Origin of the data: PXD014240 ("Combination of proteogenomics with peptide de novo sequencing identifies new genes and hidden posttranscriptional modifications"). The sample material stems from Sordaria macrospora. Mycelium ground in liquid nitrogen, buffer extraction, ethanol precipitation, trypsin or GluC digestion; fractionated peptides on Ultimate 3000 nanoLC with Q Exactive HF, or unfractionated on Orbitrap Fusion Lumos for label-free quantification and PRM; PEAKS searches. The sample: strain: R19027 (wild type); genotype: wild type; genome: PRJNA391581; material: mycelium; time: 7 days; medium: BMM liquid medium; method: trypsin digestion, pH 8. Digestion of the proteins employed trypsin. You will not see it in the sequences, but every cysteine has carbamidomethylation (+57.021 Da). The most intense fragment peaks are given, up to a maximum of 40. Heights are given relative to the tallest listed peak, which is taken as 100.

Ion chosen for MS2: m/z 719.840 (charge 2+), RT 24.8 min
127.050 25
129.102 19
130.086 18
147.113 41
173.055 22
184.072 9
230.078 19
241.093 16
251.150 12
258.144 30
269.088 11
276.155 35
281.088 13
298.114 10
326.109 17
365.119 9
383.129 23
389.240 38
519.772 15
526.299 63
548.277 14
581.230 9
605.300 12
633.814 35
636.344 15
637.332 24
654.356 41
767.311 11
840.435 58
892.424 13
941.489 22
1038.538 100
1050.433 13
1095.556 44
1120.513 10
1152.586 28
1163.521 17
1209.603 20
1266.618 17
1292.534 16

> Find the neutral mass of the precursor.
First m/z − 1.00728, then × 2: 1437.665 Da.

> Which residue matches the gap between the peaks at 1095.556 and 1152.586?
The gap comes to 57.030. The residue that fits is glycine (G), residue mass 57.021.

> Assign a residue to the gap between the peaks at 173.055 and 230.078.
Gap 57.023: glycine (G), residue mass 57.021.

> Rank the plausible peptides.
#1 GDGGGGPTWQHLEK [99%]

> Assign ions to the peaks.
ion	m/z
y8	1038.538
y4	526.299
y6	840.435
y9	1095.556
y1	147.113
y5	654.356
y3	389.240
y2	276.155
y12(2+)	633.814
y2-H2O	258.144
y10	1152.586
y5-NH3	637.332
b6-H2O	383.129
b2	173.055
y7	941.489
y11	1209.603
y1-H2O	129.102
b3	230.078
y1-NH3	130.086
y12	1266.618
b12	1163.521
b5-H2O	326.109
y5-H2O	636.344
y8(2+)	519.772
y9(2+)	548.277
b11	1050.433
internal HL	251.150
y11(2+)	605.300
b4-H2O	269.088
b9-H2O	767.311
b8-H2O	581.230

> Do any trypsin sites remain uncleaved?
The peptide contains none.

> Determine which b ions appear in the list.
b2, b3, b11 and b12.

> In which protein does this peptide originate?
Alpha-mannosidase (SMACR_00353, A0A8S8ZHH8), residues 495 to 508.